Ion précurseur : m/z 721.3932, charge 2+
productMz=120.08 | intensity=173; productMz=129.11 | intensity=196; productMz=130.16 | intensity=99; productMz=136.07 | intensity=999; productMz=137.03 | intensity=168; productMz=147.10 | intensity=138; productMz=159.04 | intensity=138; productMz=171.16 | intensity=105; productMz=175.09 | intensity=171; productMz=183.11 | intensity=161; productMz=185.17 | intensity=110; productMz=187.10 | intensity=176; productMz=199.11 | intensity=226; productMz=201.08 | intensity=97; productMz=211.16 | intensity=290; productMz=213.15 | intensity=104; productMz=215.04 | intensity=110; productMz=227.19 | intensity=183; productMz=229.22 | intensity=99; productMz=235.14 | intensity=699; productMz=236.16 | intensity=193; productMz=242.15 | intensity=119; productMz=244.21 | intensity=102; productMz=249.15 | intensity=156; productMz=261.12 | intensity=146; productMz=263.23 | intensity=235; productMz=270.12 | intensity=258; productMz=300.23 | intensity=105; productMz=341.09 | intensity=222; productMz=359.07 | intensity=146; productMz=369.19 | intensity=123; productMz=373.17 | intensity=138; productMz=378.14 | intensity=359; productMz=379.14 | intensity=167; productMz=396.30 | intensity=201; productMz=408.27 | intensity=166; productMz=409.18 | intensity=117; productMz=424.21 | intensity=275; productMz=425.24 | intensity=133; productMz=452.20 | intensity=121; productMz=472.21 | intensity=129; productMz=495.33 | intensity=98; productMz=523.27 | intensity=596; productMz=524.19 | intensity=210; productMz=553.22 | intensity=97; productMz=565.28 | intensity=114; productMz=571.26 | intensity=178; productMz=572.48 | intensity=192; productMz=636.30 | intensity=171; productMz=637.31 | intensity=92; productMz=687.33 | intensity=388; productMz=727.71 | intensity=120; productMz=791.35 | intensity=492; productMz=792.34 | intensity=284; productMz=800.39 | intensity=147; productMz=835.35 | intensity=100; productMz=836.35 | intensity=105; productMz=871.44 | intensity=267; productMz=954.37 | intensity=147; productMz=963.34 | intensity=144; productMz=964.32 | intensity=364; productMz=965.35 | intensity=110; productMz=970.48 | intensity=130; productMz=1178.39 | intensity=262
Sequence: GDWLVALPAGLSSR, 0.90
Modifications: none
Calculated monoisotopic mass: 1440.7725 Da
Mass error: -0.5 ppm
What each peak is:
  159.04 immonium W
  175.09 y1
  341.09 b3-H2O
  359.07 b3
  472.21 b4
  553.22 b5-H2O
  571.26 b5
  687.33 y7
  800.39 y8
  871.44 y9
  970.48 y10

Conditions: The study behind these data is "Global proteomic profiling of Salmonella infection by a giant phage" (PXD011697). In terms of species, the sample is from Salmonella phage SPN3US. The sample: material: cells; medium: M9CA medium with glucose. Protease for the digest: trypsin. The mass spectrometer was Orbitrap Fusion Lumos. MS2 resolution: low (0.5 m/z tolerance).